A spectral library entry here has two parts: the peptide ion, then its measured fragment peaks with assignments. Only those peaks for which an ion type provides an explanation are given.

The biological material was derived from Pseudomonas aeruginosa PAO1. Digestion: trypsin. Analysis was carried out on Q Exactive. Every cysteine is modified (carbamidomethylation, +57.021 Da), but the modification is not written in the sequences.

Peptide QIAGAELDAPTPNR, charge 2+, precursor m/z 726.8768
101.0709, 1120 = a(1)
129.0658, 1715 = internal AG
175.1184, 1973 = y(1)
214.1546, 9168 = a(2)
224.1386, 1986 = b(2)-H2O
225.1215, 583 = b(2)-NH3
242.1501, 4123 = b(2)
295.1752, 1440 = b(3)-H2O
296.1594, 2710 = b(3)-NH3
313.1848, 1034 = b(3)
329.1429, 1439 = internal AGAE
352.1972, 580 = b(4)-H2O
353.1807, 4220 = b(4)-NH3
369.1862, 1173 = y(3)-NH3
386.2150, 2474 = y(3)
424.2170, 2658 = b(5)-NH3
553.2616, 1176 = b(6)-NH3
584.3145, 4814 = y(5)
655.3525, 7972 = y(6)
717.8687, 5743 = precursor-H2O^2
770.3780, 3889 = y(7)
780.3854, 681 = b(8)-H2O
883.4642, 3900 = y(8)
1012.5088, 3362 = y(9)
1083.5460, 1227 = y(10)
1140.5618, 4447 = y(11)
1211.5985, 10000 = y(12)
Reliability: confident

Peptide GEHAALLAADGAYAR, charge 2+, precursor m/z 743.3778
110.0715, 5416 = H immonium
175.1190, 4003 = y(1)
209.1033, 1186 = internal HA
280.1401, 1255 = internal HAA
306.1189, 1364 = b(3)-H2O
324.1302, 8248 = b(3)
367.1720, 1386 = a(4)
395.1662, 5334 = b(4)
466.2016, 6565 = b(5)
537.2775, 5608 = y(5)
579.2885, 5069 = b(6)
650.3428, 1442 = y(13)^2
692.3699, 4110 = b(7)
723.3453, 4337 = y(7)
794.3765, 7731 = y(8)
907.4604, 7502 = y(9)
1020.5446, 7521 = y(10)
1091.5823, 10000 = y(11)
1162.6292, 6711 = y(12)
Reliability: confident

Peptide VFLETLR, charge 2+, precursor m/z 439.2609
72.0814, 10000 = V immonium
74.0606, 632 = T immonium
84.0451, 243 = E-H2O immonium
86.0968, 2659 = L/I immonium
120.0808, 9507 = F immonium
158.0917, 256 = y(1)-NH3
175.1189, 1401 = y(1)
187.1439, 261 = internal TL-CO
215.1390, 497 = internal TL
219.1489, 9624 = a(2)
233.1644, 1125 = internal FL-CO
243.1336, 375 = internal LE
247.1437, 3538 = b(2)
261.1586, 525 = internal FL
271.1759, 385 = y(2)-NH3
288.2024, 315 = y(2)
307.1875, 140 = y(5)-H2O^2
316.1894, 110 = y(5)^2
326.1704, 107 = internal LET-H2O
344.1810, 241 = internal LET
372.2236, 321 = y(3)-NH3
389.2505, 2076 = y(3)
389.7260, 146 = y(6)^2
500.2821, 431 = y(4)-H2O
501.2684, 110 = y(4)-NH3
518.2932, 3994 = y(4)
613.3626, 256 = y(5)-H2O
631.3770, 9150 = y(5)
778.4446, 1373 = y(6)
Reliability: confident

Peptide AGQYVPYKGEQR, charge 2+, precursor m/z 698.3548
101.0712, 1042 = a(2)
129.0660, 338 = b(2)
136.0754, 269 = Y immonium
175.1190, 255 = y(1)
186.0874, 256 = internal GQ
229.1299, 199 = a(3)
233.1277, 145 = internal PY-CO
235.1426, 225 = internal YV-CO
257.1242, 2651 = b(3)
261.1221, 120 = internal PY
263.1383, 221 = internal YV
264.1340, 127 = internal QY-CO
292.1310, 168 = internal QY
303.1775, 818 = y(2)
349.1499, 330 = internal GQY
389.2180, 251 = internal PYK
391.1951, 161 = internal QYV
392.1929, 1174 = a(4)
403.1591, 155 = b(4)-NH3
420.1871, 2076 = b(4)
439.2295, 784 = y(7)^2
446.2368, 124 = internal PYKG
448.2187, 130 = internal GQYV
474.2347, 687 = b(9)-NH3^2
488.7666, 282 = y(8)^2
489.2397, 512 = y(4)
491.2614, 583 = a(5)
502.2314, 276 = b(5)-NH3
519.2554, 503 = b(5)
570.2969, 130 = y(9)^2
575.2848, 104 = internal PYKGE
617.3361, 364 = y(5)
625.3224, 122 = y(10)-H2O^2
625.8116, 229 = y(10)-NH3^2
634.3268, 155 = y(10)^2
662.8365, 230 = y(11)^2
689.8392, 100 = precursor-NH3^2
780.4004, 320 = y(6)
859.4351, 107 = y(7)-H2O
860.4253, 401 = y(7)-NH3
877.4526, 10000 = y(7)
976.5179, 1332 = y(8)
1093.5294, 108 = b(10)
1139.5824, 833 = y(9)
Reliability: confident

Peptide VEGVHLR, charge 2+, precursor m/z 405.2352
72.0814, 10000 = V immonium
84.0450, 357 = E-H2O immonium
86.0969, 2922 = L/I immonium
102.0551, 864 = E immonium
110.0716, 1248 = H immonium
158.0925, 164 = y(1)-NH3
175.1189, 2386 = y(1)
201.1233, 4248 = a(2)
229.1179, 1974 = b(2)
237.1337, 160 = internal VH
251.1491, 429 = internal HL
262.6697, 173 = y(4)^2
286.1386, 919 = b(3)
288.2024, 1142 = y(2)
291.1785, 1652 = y(5)^2
294.1559, 198 = internal GVH
346.6951, 2194 = y(6)-H2O^2
355.7008, 955 = y(6)^2
367.1945, 454 = b(4)-H2O
408.2348, 143 = y(3)-NH3
425.2609, 1759 = y(3)
524.3307, 331 = y(4)
564.3272, 161 = y(5)-NH3
581.3517, 3997 = y(5)
710.3986, 1111 = y(6)
Reliability: confident

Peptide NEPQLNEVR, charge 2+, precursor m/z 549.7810
84.0449, 372 = E-H2O immonium
86.0969, 975 = L/I immonium
87.0556, 983 = a(1)
101.0716, 133 = Q immonium
102.0552, 1217 = E immonium
158.0921, 363 = y(1)-NH3
175.1187, 2975 = y(1)
198.1240, 506 = internal PQ-CO
216.0977, 4812 = a(2)
226.0825, 2189 = b(2)-H2O
226.1179, 2756 = internal PQ
227.0663, 150 = b(2)-NH3
244.0925, 2529 = b(2)
274.1870, 2177 = y(2)
339.2012, 611 = internal PQL
341.1430, 357 = b(3)
370.7084, 329 = y(6)-H2O^2
403.2299, 394 = y(3)
419.7248, 2008 = y(7)-NH3^2
428.2376, 10000 = y(7)^2
517.2729, 1726 = y(4)
565.2664, 131 = b(5)-NH3
582.2889, 393 = b(5)
630.3575, 3715 = y(5)
741.3922, 564 = y(6)-NH3
758.4169, 1855 = y(6)
838.4430, 374 = y(7)-NH3
855.4682, 9317 = y(7)
Reliability: confident